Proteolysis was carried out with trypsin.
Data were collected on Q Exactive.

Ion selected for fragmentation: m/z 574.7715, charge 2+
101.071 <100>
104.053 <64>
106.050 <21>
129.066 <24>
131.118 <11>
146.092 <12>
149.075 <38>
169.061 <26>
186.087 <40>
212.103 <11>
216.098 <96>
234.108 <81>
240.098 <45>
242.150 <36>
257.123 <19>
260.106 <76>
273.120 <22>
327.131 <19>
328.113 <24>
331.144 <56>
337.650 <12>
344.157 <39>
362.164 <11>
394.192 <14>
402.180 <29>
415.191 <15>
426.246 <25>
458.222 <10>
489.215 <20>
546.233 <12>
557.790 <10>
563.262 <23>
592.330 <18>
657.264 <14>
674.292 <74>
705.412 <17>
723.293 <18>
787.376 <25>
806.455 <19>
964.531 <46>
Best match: MQAASGQLQQS
Probability correct: 99%
Not ruled out: none found
Mass error: -0.6 ppm
Share of listed intensity explained: 66%
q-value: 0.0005
Termini: one end was not made by the enzyme
Residues whose order the peaks leave open: M1-Q2
Explained peaks: Q immonium = 101.071, M immonium = 104.053, y1 = 106.050, int GQ = 186.087, y2-H2O = 216.098, y2 = 234.108, int QL = 242.150, int QQ = 257.123, b2 = 260.106, int SGQ = 273.120, b3 = 331.144, y3-H2O = 344.157, y3 = 362.164, b4 = 402.180, y4-NH3 = 458.222, b5 = 489.215, b6 = 546.233, b7-NH3 = 657.264, b7 = 674.292, b8 = 787.376